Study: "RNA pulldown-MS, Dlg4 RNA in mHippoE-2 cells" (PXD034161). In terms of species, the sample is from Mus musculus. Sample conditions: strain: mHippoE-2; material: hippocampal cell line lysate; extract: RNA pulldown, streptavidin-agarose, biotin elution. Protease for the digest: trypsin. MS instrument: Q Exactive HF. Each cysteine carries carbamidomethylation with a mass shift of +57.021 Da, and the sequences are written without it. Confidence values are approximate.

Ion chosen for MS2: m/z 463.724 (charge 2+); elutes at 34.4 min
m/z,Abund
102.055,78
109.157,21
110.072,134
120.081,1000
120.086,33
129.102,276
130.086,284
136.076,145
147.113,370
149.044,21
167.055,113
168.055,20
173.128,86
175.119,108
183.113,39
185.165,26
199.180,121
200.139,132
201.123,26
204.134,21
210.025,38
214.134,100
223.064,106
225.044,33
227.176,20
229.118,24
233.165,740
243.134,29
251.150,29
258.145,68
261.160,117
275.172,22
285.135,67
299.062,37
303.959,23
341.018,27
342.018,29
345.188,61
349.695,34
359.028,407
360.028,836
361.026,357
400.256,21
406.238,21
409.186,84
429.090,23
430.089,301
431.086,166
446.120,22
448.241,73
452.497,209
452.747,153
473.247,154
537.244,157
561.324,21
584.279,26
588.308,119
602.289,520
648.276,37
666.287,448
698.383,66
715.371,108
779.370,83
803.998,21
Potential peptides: {"FLEQSM(+15.99)R": 0.99}
PTMs: oxidation on M6 | Formula: C39H63N11O13S | Intensity explained: 41% | Bond coverage: 5 of 6 | Protein: Rho guanine nucleotide exchange factor 17 (Arhgef17, Q80U35) | Taxon: Mus musculus | Observed mass: 925.433 Da | Order not fixed by the main ion series: S5-M6
What each peak is: 102.055 [imm E], 120.081 [imm F], 175.119 [y1], 233.165 [a2], 261.160 [b2], 345.188 [y3-CH4SO], 409.186 [y3], 473.247 [y4-CH4SO], 537.244 [y4], 602.289 [y5-CH4SO], 648.276 [y5-H2O], 666.287 [y5], 715.371 [y6-CH4SO], 779.370 [y6]